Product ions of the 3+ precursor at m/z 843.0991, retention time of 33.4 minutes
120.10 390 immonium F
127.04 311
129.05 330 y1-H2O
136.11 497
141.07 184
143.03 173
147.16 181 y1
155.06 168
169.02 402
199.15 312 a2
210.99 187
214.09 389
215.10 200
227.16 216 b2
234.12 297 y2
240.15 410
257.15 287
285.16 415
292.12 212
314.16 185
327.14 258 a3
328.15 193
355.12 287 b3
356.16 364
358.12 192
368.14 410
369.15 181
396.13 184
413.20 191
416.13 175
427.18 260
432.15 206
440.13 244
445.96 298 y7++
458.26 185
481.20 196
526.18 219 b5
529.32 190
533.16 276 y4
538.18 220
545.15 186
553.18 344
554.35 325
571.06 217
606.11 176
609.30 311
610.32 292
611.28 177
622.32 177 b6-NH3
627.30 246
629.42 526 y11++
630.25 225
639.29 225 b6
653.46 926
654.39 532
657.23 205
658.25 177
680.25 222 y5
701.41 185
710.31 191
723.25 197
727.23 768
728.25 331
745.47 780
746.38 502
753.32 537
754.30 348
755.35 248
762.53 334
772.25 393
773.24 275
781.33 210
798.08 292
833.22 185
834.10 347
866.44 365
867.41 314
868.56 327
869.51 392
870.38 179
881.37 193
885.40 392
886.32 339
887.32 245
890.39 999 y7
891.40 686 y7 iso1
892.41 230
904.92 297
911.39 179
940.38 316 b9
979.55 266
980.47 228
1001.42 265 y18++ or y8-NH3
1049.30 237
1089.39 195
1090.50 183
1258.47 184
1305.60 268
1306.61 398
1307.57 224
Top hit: ILQGNLGDENTDPAAQPLFWISK (confidence 99%)
Modifications: none
Elemental formula: C114H175N29O36
Calculated monoisotopic mass: 2526.2755 Da
Error: +0.0 ppm
Explained intensity: 22%
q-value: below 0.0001
From protein: Serine/threonine-protein kinase polo (polo, P52304)
Residues: 372-394

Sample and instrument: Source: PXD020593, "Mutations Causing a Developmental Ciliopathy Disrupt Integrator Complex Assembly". The study covers Drosophila melanogaster and Homo sapiens. Experimental condition: strain: S2. Proteins were digested with trypsin. Note that the instrument was Orbitrap Fusion. Low-resolution MS/MS; allow 0.5 m/z on fragment masses.